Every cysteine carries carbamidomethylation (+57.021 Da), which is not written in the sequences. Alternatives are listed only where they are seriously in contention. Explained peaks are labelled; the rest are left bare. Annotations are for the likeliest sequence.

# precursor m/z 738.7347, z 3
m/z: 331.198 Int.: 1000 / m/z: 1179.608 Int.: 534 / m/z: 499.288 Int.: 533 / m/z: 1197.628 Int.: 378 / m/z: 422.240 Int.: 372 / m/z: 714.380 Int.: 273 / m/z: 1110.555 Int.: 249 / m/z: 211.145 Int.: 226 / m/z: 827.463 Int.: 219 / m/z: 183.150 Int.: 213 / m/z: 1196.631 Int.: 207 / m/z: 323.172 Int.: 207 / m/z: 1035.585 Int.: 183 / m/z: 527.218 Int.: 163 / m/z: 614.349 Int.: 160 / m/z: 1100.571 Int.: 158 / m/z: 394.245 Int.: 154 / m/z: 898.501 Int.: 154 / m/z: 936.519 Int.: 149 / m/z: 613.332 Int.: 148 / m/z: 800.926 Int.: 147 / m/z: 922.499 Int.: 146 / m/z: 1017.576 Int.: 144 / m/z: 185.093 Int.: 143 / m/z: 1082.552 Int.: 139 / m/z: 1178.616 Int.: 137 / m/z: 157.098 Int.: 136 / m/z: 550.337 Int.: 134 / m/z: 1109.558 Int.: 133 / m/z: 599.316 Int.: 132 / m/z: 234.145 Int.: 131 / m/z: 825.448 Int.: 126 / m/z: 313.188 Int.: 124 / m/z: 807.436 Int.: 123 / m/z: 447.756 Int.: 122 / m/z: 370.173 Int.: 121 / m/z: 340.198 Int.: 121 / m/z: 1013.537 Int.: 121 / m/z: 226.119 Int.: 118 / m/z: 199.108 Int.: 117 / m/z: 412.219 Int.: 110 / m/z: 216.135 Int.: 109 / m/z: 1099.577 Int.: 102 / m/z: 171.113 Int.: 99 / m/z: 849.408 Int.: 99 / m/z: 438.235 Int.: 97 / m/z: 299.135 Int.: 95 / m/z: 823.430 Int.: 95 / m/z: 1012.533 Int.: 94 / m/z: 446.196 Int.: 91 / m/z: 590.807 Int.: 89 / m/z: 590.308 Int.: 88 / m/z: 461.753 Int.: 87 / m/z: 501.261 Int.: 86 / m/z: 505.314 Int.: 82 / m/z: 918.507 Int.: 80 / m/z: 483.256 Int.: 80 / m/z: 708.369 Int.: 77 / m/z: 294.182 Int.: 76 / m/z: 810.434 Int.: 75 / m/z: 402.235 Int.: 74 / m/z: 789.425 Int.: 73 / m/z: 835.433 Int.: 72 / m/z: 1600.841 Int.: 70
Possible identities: unassigned
Neutral mass: 2213.182 Da

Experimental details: organism=Homo sapiens. The digestion used trypsin. Recorded with HCD fragmentation (instrument: Orbitrap Exploris 480).